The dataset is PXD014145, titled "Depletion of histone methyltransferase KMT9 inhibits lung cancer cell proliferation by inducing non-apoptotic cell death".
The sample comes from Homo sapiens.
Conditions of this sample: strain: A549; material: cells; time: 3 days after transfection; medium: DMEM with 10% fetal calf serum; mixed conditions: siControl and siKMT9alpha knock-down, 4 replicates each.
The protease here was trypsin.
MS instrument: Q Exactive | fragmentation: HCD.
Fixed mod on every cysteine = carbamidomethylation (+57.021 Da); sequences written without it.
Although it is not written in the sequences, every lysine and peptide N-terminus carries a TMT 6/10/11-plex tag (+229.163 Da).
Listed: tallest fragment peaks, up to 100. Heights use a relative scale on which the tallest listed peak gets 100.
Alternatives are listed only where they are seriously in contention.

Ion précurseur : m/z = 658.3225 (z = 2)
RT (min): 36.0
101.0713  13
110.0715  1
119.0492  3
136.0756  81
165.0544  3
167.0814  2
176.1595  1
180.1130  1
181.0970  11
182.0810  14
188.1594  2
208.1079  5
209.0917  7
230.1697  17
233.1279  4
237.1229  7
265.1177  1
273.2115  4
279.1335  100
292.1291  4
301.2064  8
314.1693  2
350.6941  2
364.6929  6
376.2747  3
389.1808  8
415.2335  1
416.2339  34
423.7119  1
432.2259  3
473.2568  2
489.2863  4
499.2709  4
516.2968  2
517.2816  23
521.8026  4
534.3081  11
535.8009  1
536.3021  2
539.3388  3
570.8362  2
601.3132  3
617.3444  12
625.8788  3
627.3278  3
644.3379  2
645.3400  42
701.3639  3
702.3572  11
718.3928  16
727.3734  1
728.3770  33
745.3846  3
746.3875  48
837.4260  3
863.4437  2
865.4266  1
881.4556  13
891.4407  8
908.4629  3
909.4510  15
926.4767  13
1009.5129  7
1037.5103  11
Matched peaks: 279.1335 (y2), 136.0756 (immonium Y), 746.3875 (b5), 645.3400 (b4), 416.2339 (b2), 728.3770 (b5-H2O), 517.2816 (b3), 230.1697 (cleaved tag), 718.3928 (a5), 909.4510 (b6), 182.0810 (y1), 101.0713 (immonium Q), 881.4556 (a6), 617.3444 (a4), 1037.5103 (b7), 389.1808 (y3-H2O), 301.2064 (b1), 891.4407 (b6-H2O), 237.1229 (TY-CO internal), 1009.5129 (a7), 489.2863 (a3), 499.2709 (b3-H2O), 273.2115 (a1), 292.1291 (YQ internal), 627.3278 (b4-H2O), 265.1177 (TY internal)
ID: ADTQTYQPY 99%
PTMs: only the fixed ones | Molecular formula: C56[13C]4H87N12[15N]O20 | Theoretical neutral mass: 1314.6295 Da | Share of listed intensity explained: 80% | Bonds covered: 8 of 8 | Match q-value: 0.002 | From protein: Enhancer of rudimentary homolog (ERH, P84090) | Residues: 74-82 | Species: Homo sapiens | Order taken from the database: none